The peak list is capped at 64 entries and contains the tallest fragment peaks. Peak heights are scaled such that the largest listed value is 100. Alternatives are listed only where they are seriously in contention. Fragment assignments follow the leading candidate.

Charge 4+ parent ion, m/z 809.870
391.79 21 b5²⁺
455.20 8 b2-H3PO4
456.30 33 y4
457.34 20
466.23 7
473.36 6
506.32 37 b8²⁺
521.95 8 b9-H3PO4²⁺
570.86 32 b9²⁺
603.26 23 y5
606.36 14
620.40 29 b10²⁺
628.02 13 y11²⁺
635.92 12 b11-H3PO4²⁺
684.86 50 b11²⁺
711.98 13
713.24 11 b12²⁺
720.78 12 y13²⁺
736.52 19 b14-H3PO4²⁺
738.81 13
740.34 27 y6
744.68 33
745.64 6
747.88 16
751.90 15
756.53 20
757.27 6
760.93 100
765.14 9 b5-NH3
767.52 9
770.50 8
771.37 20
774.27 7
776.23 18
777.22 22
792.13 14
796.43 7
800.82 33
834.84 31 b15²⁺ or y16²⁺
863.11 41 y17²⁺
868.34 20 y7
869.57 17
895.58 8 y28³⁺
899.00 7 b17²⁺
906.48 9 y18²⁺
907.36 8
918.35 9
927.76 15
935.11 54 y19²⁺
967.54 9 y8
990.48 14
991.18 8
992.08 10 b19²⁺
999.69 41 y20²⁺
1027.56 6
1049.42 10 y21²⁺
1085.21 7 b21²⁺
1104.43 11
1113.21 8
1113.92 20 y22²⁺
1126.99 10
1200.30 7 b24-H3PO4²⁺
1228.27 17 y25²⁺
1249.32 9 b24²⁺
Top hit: (+229.16)-RS(+79.97)GGDGGDEVEGSGVGAGEGETVQHFPLAR
Estimated confidence: 99%
Mods: a TMT 6/10/11-plex tag on the N-terminus and phosphorylation on S2
Molecular formula: C128[13C]4H208N40[15N]O52P
Calculated monoisotopic mass: 3235.4734 Da
Intensity explained: 56%
Backbone bonds with an ion: 16 of 29
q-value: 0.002
Observed mass: 3235.451 Da
Order not shown by the fragments: R1-S2, G3-D5, G6-D8, G14-A17, G18-E19, G20-E21, P27-R30

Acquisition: The sample was sourced from Homo sapiens. Experimental condition: strain: HEK293T; material: cells; extract: phosphopeptide enrichment (Fe-NTA); fraction: 3. For digestion, trypsin was used. Which instrument and fragmentation? Orbitrap Fusion Lumos and CID. MS2 resolution: low (0.5 m/z tolerance).